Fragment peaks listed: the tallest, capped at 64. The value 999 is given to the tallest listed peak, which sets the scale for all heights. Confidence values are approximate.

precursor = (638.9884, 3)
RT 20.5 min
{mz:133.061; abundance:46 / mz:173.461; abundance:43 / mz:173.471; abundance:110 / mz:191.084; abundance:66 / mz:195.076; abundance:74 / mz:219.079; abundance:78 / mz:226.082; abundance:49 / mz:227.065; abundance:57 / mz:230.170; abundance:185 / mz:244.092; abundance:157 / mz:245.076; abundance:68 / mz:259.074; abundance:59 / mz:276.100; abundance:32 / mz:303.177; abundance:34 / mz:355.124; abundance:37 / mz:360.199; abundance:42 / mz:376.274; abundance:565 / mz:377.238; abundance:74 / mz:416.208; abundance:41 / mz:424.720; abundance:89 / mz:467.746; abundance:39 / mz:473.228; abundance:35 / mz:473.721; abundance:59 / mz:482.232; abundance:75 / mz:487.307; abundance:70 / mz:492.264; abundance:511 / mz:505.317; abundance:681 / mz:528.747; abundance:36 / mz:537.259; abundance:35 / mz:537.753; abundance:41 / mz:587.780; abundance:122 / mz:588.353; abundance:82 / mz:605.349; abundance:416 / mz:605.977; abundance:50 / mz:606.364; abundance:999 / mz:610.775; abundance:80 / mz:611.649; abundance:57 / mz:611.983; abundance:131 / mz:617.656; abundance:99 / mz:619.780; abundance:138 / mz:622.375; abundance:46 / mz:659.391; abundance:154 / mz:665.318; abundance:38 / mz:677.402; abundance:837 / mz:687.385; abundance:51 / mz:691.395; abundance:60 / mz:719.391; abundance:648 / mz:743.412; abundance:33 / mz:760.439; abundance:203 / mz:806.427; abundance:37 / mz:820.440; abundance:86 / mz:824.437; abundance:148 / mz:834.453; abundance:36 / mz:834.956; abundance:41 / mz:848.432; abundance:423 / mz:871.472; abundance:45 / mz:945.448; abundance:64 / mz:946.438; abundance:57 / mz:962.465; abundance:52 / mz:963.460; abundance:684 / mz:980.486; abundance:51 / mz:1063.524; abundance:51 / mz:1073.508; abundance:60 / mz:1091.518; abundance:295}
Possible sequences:
#1 [+229.1629]-FDLNEDQM[+15.9949]ATEK[+229.1629] - 99%
PTMs: a TMT 6/10/11-plex tag on the N-terminus, oxidation on M8 and a TMT 6/10/11-plex tag on K12 | Molecular formula: C76[13C]8H133N17[15N]2O29S | Precursor error: -0.7 ppm | Intensity explained: 81% | Backbone bonds with an ion: 11 of 11 | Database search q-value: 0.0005 | Protein match: Transaldolase (CTHT_0013420, G0S1F6) | Position in protein: 284-295 | Organism: Chaetomium thermophilum | Precursor neutral mass: 1913.943 Da
Annotated peaks: y3 = 606.364, y4 = 677.402, b6 = 963.460, y2 = 505.317, b4 = 719.391, y1 = 376.274, b2 = 492.264, b5 = 848.432, b3 = 605.349, b7 = 1091.518, y5-CH4SO = 760.439, whole tag = 230.170, int. NE = 244.092, y4-H2O = 659.391, y5 = 824.437, prec-CH4SO^3 = 617.656, a5 = 820.440, y3-H2O = 588.353, int. M[+15.9949]A = 219.079, b1 = 377.238, y2-H2O = 487.307, int. ED = 245.076, int. M[+15.9949]A-CO = 191.084, b6-H2O = 945.448, a4 = 691.395, b7-H2O = 1073.508, int. ED-H2O = 227.065, b6-NH3 = 946.438, a7 = 1063.524, int. NE-H2O = 226.082, y6-H2O^2 = 467.746, y5-H2O = 806.427, int. QM[+15.9949] = 276.100

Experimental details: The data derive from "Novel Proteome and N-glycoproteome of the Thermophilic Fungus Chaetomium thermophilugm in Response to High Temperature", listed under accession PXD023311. Sampled organism(s): Thermochaetoides thermophila. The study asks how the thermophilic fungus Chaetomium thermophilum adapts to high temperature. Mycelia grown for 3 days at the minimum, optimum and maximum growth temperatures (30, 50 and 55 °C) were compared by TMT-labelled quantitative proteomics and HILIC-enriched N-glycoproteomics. The sample: strain: CGMCC 3.17990; material: mycelium; medium: CCM medium; time: 3 days growth; temperature: 30, 50 and 55 °C mixed in one TMT set; fraction: 5. Enzyme used for proteolysis: trypsin. Instrument: Q Exactive Plus; fragmentation: HCD.